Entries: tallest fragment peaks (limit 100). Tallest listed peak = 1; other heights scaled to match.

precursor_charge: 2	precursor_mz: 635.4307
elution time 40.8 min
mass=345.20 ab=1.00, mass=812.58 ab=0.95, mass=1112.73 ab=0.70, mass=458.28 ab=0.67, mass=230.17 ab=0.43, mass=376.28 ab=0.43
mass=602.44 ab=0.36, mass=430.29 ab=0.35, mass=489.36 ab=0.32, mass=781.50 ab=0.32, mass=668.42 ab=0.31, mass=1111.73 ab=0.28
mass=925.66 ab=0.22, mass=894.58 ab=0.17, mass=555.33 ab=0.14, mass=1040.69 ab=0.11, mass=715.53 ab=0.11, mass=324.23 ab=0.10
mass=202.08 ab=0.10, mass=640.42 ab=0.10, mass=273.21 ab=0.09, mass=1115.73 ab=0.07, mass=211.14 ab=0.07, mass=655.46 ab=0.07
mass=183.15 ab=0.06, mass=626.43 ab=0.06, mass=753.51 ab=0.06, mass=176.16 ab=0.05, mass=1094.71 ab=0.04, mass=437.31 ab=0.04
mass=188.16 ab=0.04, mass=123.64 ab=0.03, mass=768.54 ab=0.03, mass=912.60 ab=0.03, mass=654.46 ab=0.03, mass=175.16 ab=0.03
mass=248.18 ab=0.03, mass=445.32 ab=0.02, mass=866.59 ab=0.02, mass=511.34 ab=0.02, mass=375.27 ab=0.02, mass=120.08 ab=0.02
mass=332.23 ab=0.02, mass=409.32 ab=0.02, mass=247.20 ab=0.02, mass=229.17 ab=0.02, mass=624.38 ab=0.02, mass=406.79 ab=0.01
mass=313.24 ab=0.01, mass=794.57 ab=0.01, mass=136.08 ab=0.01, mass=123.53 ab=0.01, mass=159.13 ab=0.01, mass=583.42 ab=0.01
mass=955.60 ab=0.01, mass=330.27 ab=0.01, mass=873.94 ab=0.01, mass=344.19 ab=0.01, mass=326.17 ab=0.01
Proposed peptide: (tmt)-DLPILLK(tmt) [0.65]; (tmt)-DIPLIIK(tmt) [0.35]
Precursor neutral mass: 1268.847 Da
Labelled peaks for the first candidate:
ion	m/z
y1	376.28
y2	489.36
y3	602.44
y4	715.53
y5	812.58
y5^2	406.79
y6	925.66
b1	345.20
b2	458.28
b3	555.33
b4	668.42
b5	781.50
b6	894.58
a2	430.29
a4	640.42
a5	753.51
a6	866.59
p-H2O^2	626.43
LP-CO internal	183.15
LP internal	211.14
LPI internal	324.23
LPIL internal	437.31
tag ion	230.17

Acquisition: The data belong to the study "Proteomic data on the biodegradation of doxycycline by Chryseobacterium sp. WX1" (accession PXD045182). Sample origin: Chryseobacterium sp. P567. Experimental condition: strain: WX1; material: cells; time: 24 h; medium: doxycycline degradation medium. The protease here was trypsin. Acquisition: HCD on Orbitrap Exploris 480.